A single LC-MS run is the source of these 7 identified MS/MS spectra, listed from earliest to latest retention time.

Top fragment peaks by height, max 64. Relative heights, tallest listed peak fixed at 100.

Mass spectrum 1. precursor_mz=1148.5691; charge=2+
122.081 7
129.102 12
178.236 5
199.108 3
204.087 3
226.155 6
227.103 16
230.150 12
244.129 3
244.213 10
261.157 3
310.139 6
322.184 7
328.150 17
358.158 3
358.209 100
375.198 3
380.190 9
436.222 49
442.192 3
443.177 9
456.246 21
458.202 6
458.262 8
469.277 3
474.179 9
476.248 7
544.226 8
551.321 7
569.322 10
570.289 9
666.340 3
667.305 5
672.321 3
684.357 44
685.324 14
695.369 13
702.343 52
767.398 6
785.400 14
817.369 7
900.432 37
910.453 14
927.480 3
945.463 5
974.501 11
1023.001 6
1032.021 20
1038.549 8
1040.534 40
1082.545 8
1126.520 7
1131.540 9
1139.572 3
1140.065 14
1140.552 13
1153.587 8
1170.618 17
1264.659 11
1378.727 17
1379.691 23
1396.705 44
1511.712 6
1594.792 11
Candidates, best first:
- TDPETKIDPEPKKDPETNKN, 99%
Interpreted peaks:
122.081 7 unknown
129.102 12 unknown
178.236 5 unknown
199.108 3 PE-CO internal
204.087 3 unknown
226.155 6 PK internal
227.103 16 PE internal
230.150 12 TK internal
244.129 3 y2-NH3
244.213 10 unknown
261.157 3 y2
310.139 6 PET-H2O internal
322.184 7 unknown
328.150 17 PET internal
358.158 3 unknown
358.209 100 unknown
375.198 3 y3
380.190 9 unknown
436.222 49 unknown
442.192 3 PETN internal
443.177 9 b4
456.246 21 PETK internal
458.202 6 unknown
458.262 8 TKID internal
469.277 3 PKKD internal
474.179 9 unknown
476.248 7 y4
544.226 8 b5
551.321 7 unknown
569.322 10 unknown
570.289 9 PETNK internal
666.340 3 unknown
667.305 5 unknown
672.321 3 b6
684.357 44 PETKID internal
685.324 14 y6-NH3
695.369 13 PEPKKD internal
702.343 52 y6
767.398 6 b7-H2O
785.400 14 b7
817.369 7 y7
900.432 37 b8
910.453 14 unknown
927.480 3 y16²⁺
945.463 5 y8
974.501 11 unknown
1023.001 6 unknown
1032.021 20 y18-NH3²⁺
1038.549 8 unknown
1040.534 40 y18²⁺
1082.545 8 b19²⁺
1126.520 7 b10
1131.540 9 unknown
1139.572 3 p-H2O²⁺
1140.065 14 p-NH3²⁺
1140.552 13 unknown
1153.587 8 y10-NH3
1170.618 17 y10
1264.659 11 unknown
1378.727 17 unknown
1379.691 23 y12-NH3
1396.705 44 y12
1511.712 6 unknown
1594.792 11 b14

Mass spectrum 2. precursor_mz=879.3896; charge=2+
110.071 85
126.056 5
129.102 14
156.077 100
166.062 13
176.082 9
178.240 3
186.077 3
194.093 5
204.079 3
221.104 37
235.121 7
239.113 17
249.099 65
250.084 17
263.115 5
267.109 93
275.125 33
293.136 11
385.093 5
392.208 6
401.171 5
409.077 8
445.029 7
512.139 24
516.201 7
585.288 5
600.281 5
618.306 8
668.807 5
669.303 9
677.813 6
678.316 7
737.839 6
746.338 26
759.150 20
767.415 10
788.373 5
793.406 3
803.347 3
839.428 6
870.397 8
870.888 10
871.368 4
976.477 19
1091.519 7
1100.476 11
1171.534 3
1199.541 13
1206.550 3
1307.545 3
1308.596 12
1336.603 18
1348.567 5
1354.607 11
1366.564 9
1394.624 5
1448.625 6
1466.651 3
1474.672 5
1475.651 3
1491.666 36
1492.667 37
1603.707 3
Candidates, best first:
- EHPSTDDMRAPEVHH, 99%
Interpreted peaks:
110.071 85 imm(H)
126.056 5 unknown
129.102 14 unknown
156.077 100 y1
166.062 13 unknown
176.082 9 unknown
178.240 3 unknown
186.077 3 unknown
194.093 5 unknown
204.079 3 unknown
221.104 37 unknown
235.121 7 HP internal
239.113 17 a2
249.099 65 b2-H2O
250.084 17 unknown
263.115 5 unknown
267.109 93 b2
275.125 33 y2-H2O
293.136 11 y2
385.093 5 unknown
392.208 6 y3
401.171 5 unknown
409.077 8 unknown
445.029 7 unknown
512.139 24 unknown
516.201 7 unknown
585.288 5 unknown
600.281 5 y5-H2O
618.306 8 y5
668.807 5 unknown
669.303 9 unknown
677.813 6 unknown
678.316 7 unknown
737.839 6 unknown
746.338 26 y13²⁺
759.150 20 unknown
767.415 10 unknown
788.373 5 unknown
793.406 3 unknown
803.347 3 unknown
839.428 6 unknown
870.397 8 p-H2O²⁺
870.888 10 p-NH3²⁺
871.368 4 unknown
976.477 19 y8
1091.519 7 y9
1100.476 11 unknown
1171.534 3 unknown
1199.541 13 unknown
1206.550 3 y10
1307.545 3 unknown
1308.596 12 unknown
1336.603 18 unknown
1348.567 5 b12-H2O
1354.607 11 unknown
1366.564 9 b12
1394.624 5 y12
1448.625 6 b13-NH3
1466.651 3 unknown
1474.672 5 unknown
1475.651 3 unknown
1491.666 36 y13
1492.667 37 y13 13C
1603.707 3 unknown

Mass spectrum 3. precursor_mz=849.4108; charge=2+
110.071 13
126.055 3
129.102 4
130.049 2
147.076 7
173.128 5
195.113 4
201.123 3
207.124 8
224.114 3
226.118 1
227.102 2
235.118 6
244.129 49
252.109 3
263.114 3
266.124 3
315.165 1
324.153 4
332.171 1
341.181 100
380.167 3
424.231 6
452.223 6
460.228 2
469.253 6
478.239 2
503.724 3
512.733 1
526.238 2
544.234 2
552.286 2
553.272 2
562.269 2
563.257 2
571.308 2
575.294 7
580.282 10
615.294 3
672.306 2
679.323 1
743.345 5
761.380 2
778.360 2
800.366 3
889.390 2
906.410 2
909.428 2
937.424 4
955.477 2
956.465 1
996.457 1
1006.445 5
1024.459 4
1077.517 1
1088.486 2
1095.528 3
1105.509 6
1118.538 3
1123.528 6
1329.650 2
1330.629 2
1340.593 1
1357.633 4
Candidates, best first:
- SINHQYGHSVPHPPQ, 99%
Interpreted peaks:
110.071 13 imm(H)
126.055 3 unknown
129.102 4 unknown
130.049 2 y1-NH3
147.076 7 y1
173.128 5 a2
195.113 4 PP internal
201.123 3 b2
207.124 8 PH-CO internal
224.114 3 NH-CO internal
226.118 1 y2-H2O
227.102 2 y2-NH3
235.118 6 PH internal
244.129 49 y2
252.109 3 NH internal
263.114 3 unknown
266.124 3 HQ internal
315.165 1 b3
324.153 4 y3-NH3
332.171 1 PHP internal
341.181 100 y3
380.167 3 NHQ internal
424.231 6 a4
452.223 6 b4
460.228 2 y4-H2O
469.253 6 unknown
478.239 2 y4
503.724 3 b9-H2O²⁺
512.733 1 b9²⁺
526.238 2 unknown
544.234 2 unknown
552.286 2 a5
553.272 2 unknown
562.269 2 b10²⁺
563.257 2 b5-NH3
571.308 2 unknown
575.294 7 y5
580.282 10 b5
615.294 3 y11-NH3²⁺
672.306 2 unknown
679.323 1 b12²⁺
743.345 5 b6
761.380 2 unknown
778.360 2 unknown
800.366 3 b7
889.390 2 unknown
906.410 2 unknown
909.428 2 a8
937.424 4 b8
955.477 2 y9
956.465 1 unknown
996.457 1 a9
1006.445 5 b9-H2O
1024.459 4 b9
1077.517 1 unknown
1088.486 2 unknown
1095.528 3 a10
1105.509 6 b10-H2O
1118.538 3 y10
1123.528 6 b10
1329.650 2 a12
1330.629 2 unknown
1340.593 1 unknown
1357.633 4 b12

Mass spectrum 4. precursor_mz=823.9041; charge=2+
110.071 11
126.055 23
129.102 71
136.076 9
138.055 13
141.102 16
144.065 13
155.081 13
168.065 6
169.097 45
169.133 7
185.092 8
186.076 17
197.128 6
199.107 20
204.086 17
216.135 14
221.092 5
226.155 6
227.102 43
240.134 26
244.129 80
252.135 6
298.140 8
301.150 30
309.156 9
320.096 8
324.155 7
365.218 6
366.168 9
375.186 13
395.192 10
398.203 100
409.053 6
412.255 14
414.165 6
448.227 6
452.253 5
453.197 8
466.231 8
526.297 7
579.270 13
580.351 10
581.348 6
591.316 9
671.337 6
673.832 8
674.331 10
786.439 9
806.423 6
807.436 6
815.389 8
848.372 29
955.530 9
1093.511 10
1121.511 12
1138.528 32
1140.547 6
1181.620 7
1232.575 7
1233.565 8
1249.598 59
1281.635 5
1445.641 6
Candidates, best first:
- RYQMPGDTTAKPGPGA, 90%
Interpreted peaks:
110.071 11 unknown
126.055 23 unknown
129.102 71 unknown
136.076 9 imm(Y)
138.055 13 unknown
141.102 16 unknown
144.065 13 unknown
155.081 13 unknown
168.065 6 unknown
169.097 45 unknown
169.133 7 unknown
185.092 8 unknown
186.076 17 unknown
197.128 6 unknown
199.107 20 unknown
204.086 17 unknown
216.135 14 unknown
221.092 5 unknown
226.155 6 unknown
227.102 43 unknown
240.134 26 unknown
244.129 80 y3
252.135 6 PGP internal
298.140 8 unknown
301.150 30 y4
309.156 9 PGPG internal
320.096 8 unknown
324.155 7 unknown
365.218 6 unknown
366.168 9 unknown
375.186 13 unknown
395.192 10 unknown
398.203 100 y5
409.053 6 unknown
412.255 14 unknown
414.165 6 unknown
448.227 6 b3
452.253 5 unknown
453.197 8 unknown
466.231 8 unknown
526.297 7 y6
579.270 13 b4
580.351 10 unknown
581.348 6 unknown
591.316 9 unknown
671.337 6 unknown
673.832 8 b12²⁺
674.331 10 b12²⁺ 13C
786.439 9 unknown
806.423 6 unknown
807.436 6 unknown
815.389 8 p-NH3²⁺
848.372 29 b7
955.530 9 unknown
1093.511 10 a10
1121.511 12 b10
1138.528 32 unknown
1140.547 6 unknown
1181.620 7 unknown
1232.575 7 b11-NH3
1233.565 8 unknown
1249.598 59 b11
1281.635 5 unknown
1445.641 6 unknown

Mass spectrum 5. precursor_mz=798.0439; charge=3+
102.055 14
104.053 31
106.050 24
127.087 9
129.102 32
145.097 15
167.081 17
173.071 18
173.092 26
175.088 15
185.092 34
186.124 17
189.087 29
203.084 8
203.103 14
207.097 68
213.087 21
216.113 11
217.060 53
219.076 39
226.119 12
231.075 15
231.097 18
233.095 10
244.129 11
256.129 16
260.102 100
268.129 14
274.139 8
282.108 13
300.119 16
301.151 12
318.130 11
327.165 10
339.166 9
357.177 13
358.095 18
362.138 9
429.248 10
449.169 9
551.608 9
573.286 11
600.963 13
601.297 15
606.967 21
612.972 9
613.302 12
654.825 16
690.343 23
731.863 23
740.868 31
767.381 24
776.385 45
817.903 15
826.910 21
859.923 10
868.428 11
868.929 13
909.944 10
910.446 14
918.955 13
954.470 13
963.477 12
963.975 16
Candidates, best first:
- GKDKGKYTEETAATATTTAMETS, 99%
Interpreted peaks:
102.055 14 imm(E)
104.053 31 imm(M)
106.050 24 y1
127.087 9 unknown
129.102 32 unknown
145.097 15 unknown
167.081 17 unknown
173.071 18 unknown
173.092 26 unknown
175.088 15 unknown
185.092 34 unknown
186.124 17 b2
189.087 29 y2-H2O
203.084 8 unknown
203.103 14 unknown
207.097 68 y2
213.087 21 unknown
216.113 11 unknown
217.060 53 unknown
219.076 39 unknown
226.119 12 TAA-H2O internal
231.075 15 unknown
231.097 18 unknown
233.095 10 unknown
244.129 11 TAA internal
256.129 16 TAT-H2O internal
260.102 100 unknown
268.129 14 unknown
274.139 8 TAT internal
282.108 13 unknown
300.119 16 unknown
301.151 12 b3
318.130 11 y3-H2O
327.165 10 unknown
339.166 9 unknown
357.177 13 unknown
358.095 18 unknown
362.138 9 MET internal
429.248 10 b4
449.169 9 y4-H2O
551.608 9 unknown
573.286 11 unknown
600.963 13 unknown
601.297 15 unknown
606.967 21 unknown
612.972 9 unknown
613.302 12 unknown
654.825 16 b12²⁺
690.343 23 b13²⁺
731.863 23 b14-H2O²⁺
740.868 31 b14²⁺
767.381 24 b15-H2O²⁺
776.385 45 b15²⁺
817.903 15 b16-H2O²⁺
826.910 21 b16²⁺
859.923 10 unknown
868.428 11 b17-H2O²⁺
868.929 13 b17-H2O²⁺ 13C
909.944 10 unknown
910.446 14 unknown
918.955 13 b18-H2O²⁺
954.470 13 b19-H2O²⁺
963.477 12 b19²⁺
963.975 16 b19²⁺ 13C

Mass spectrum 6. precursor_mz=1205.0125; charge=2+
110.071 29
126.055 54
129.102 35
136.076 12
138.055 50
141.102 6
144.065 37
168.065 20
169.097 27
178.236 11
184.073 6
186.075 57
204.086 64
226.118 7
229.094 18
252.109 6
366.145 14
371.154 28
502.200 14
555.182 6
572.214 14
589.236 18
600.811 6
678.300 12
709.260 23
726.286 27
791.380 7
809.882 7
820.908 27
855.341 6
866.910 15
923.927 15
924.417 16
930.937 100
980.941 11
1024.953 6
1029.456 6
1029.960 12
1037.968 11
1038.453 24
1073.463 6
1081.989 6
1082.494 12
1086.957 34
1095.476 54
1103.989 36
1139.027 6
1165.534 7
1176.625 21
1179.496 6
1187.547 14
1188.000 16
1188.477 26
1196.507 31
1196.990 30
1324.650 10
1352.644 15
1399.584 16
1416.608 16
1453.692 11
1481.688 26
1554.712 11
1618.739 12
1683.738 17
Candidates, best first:
- SDPAMSYQIGRNAYEHNNNNN, 90%
Interpreted peaks:
110.071 29 imm(H)
126.055 54 unknown
129.102 35 unknown
136.076 12 imm(Y)
138.055 50 unknown
141.102 6 unknown
144.065 37 unknown
168.065 20 unknown
169.097 27 unknown
178.236 11 unknown
184.073 6 unknown
186.075 57 unknown
204.086 64 unknown
226.118 7 unknown
229.094 18 y2-H2O
252.109 6 unknown
366.145 14 unknown
371.154 28 b4
502.200 14 b5
555.182 6 unknown
572.214 14 y5-NH3
589.236 18 b6
600.811 6 unknown
678.300 12 PAMSYQ internal
709.260 23 y6-NH3
726.286 27 y6
791.380 7 unknown
809.882 7 unknown
820.908 27 unknown
855.341 6 y7
866.910 15 unknown
923.927 15 unknown
924.417 16 unknown
930.937 100 unknown
980.941 11 unknown
1024.953 6 b18²⁺
1029.456 6 unknown
1029.960 12 unknown
1037.968 11 unknown
1038.453 24 unknown
1073.463 6 b19-NH3²⁺
1081.989 6 b19²⁺
1082.494 12 b19²⁺ 13C
1086.957 34 unknown
1095.476 54 y19-NH3²⁺
1103.989 36 y19²⁺
1139.027 6 unknown
1165.534 7 unknown
1176.625 21 unknown
1179.496 6 unknown
1187.547 14 unknown
1188.000 16 unknown
1188.477 26 unknown
1196.507 31 p-NH3²⁺
1196.990 30 unknown
1324.650 10 unknown
1352.644 15 unknown
1399.584 16 y12-NH3
1416.608 16 y12
1453.692 11 unknown
1481.688 26 unknown
1554.712 11 b14
1618.739 12 unknown
1683.738 17 b15

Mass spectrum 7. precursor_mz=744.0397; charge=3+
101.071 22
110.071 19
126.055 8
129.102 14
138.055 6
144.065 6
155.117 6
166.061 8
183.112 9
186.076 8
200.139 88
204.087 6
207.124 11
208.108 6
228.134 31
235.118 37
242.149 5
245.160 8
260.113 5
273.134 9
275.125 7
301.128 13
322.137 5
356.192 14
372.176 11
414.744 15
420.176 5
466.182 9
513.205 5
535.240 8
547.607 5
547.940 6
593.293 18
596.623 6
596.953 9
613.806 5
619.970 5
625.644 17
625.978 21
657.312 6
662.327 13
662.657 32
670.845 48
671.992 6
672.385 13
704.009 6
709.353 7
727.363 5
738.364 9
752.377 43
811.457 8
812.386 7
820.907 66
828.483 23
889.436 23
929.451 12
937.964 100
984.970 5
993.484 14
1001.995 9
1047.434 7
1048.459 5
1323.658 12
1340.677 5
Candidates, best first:
- NIQPHHYPHYDRPFPRVG, 90%
Interpreted peaks:
101.071 22 imm(Q)
110.071 19 imm(H)
126.055 8 unknown
129.102 14 unknown
138.055 6 unknown
144.065 6 unknown
155.117 6 unknown
166.061 8 unknown
183.112 9 unknown
186.076 8 unknown
200.139 88 a2
204.087 6 unknown
207.124 11 PH-CO internal
208.108 6 unknown
228.134 31 b2
235.118 37 PH internal
242.149 5 IQ internal
245.160 8 unknown
260.113 5 unknown
273.134 9 HY-CO internal
275.125 7 HH internal
301.128 13 HY internal
322.137 5 unknown
356.192 14 b3
372.176 11 PHH internal
414.744 15 y7²⁺
420.176 5 unknown
466.182 9 unknown
513.205 5 PHYD internal
535.240 8 PHHY internal
547.607 5 unknown
547.940 6 unknown
593.293 18 unknown
596.623 6 unknown
596.953 9 unknown
613.806 5 y10-NH3²⁺
619.970 5 unknown
625.644 17 y15³⁺
625.978 21 y15³⁺ 13C
657.312 6 unknown
662.327 13 y11-NH3²⁺
662.657 32 unknown
670.845 48 y11²⁺
671.992 6 unknown
672.385 13 y6
704.009 6 unknown
709.353 7 b6-H2O
727.363 5 b6
738.364 9 p-NH3³⁺
752.377 43 y12²⁺
811.457 8 y7-NH3
812.386 7 y13-NH3²⁺
820.907 66 y13²⁺
828.483 23 y7
889.436 23 y14²⁺
929.451 12 y15-NH3²⁺
937.964 100 y15²⁺
984.970 5 unknown
993.484 14 y16-NH3²⁺
1001.995 9 y16²⁺
1047.434 7 unknown
1048.459 5 unknown
1323.658 12 y11-NH3
1340.677 5 y11

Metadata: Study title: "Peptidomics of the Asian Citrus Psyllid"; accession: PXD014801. Source organism: Diaphorina citri. The peptides were analyzed without enzymatic digestion. The mass spectrometer was Orbitrap Fusion Lumos.